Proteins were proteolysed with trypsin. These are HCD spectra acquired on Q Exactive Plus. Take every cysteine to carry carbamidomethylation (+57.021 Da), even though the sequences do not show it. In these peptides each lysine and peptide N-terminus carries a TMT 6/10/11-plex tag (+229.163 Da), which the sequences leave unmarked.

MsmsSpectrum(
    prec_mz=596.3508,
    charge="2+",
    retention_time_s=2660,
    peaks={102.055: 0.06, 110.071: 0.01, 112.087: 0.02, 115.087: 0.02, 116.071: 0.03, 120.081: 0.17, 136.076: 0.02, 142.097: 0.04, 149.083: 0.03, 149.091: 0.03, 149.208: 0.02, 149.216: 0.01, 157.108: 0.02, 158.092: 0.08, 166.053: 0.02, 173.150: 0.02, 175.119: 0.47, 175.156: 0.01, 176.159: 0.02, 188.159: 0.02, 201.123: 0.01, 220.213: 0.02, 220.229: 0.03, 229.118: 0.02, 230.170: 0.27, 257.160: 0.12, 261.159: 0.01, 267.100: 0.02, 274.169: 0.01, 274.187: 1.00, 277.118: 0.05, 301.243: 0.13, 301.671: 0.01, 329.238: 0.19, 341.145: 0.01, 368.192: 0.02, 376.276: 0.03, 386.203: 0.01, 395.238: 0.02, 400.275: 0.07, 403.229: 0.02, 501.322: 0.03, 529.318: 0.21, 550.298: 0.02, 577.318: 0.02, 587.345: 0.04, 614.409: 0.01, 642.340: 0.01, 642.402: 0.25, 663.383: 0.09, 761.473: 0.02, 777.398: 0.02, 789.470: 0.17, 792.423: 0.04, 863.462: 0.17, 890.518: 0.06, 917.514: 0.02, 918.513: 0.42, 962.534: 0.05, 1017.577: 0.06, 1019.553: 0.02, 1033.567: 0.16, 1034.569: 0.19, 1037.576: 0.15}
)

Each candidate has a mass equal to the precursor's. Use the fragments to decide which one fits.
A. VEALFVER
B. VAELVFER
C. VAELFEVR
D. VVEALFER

Option C. Series b and y, matched ions: 10 for A, 10 for B, 14 for C and 4 for D.

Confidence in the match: 99%
Peak labels:
ion	m/z
y2+	274.187
y1+	175.119
b6+	918.513
cleaved tag	230.170
b4+	642.402
b3+	529.318
b1+	329.238
b5+	789.470
imm(F)	120.081
y7+	863.462
a1+	301.243
y2-NH3+	257.160
y5+	663.383
y1-NH3+	158.092
b2+	400.275
imm(E)	102.055
a6+	890.518
b7+	1017.577
internal-FE	277.118
y6+	792.423
parent-H2O++	587.345
a3+	501.322
imm(R-NH3)	112.087
y4+	550.298
y3+	403.229
a5+	761.473
internal-EV	229.118
y1-H2O+	157.108
internal-EV-CO	201.123
y3-NH3+	386.203
a4+	614.409
internal-LF	261.159